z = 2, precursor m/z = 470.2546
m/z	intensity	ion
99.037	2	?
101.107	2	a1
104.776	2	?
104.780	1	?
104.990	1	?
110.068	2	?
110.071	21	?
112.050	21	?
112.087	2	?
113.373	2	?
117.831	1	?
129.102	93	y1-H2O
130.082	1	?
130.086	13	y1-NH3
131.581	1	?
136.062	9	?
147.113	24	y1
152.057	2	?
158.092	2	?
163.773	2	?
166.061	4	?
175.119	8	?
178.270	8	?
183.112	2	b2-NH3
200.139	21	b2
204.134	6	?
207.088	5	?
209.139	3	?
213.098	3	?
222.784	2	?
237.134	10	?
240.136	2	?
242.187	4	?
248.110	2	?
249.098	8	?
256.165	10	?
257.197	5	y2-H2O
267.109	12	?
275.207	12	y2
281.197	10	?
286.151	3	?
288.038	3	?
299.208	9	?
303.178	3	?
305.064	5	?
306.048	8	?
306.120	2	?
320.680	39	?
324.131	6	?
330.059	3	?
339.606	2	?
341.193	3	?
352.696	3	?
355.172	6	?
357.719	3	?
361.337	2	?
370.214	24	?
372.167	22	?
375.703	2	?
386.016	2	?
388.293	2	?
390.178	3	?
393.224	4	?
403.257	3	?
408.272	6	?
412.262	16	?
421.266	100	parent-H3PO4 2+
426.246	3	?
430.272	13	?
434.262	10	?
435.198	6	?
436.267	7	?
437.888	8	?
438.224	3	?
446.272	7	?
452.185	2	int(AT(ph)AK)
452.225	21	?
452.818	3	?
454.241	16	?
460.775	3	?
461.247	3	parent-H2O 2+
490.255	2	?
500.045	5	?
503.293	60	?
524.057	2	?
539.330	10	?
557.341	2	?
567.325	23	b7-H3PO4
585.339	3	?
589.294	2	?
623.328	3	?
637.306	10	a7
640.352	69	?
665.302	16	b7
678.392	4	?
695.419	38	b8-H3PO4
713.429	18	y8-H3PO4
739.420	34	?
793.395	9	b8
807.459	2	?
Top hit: KAAAAT(ph)AKK
ID confidence: 0.99
Molecular formula: C37H71N12O14P
Calculated mass: 938.4950 Da
Mass error: -0.4 ppm
Matched intensity: 37%
Measured neutral mass: 938.495 Da
Residues the ladder does not order: K1-A2, A3-A7

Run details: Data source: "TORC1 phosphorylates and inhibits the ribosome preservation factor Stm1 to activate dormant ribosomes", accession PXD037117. The study's record names Saccharomyces cerevisiae and Homo sapiens. Conditions of this sample: extract: phosphopeptides (Fe(III)-IMAC enrichment). Instrument of acquisition: Orbitrap Fusion Lumos.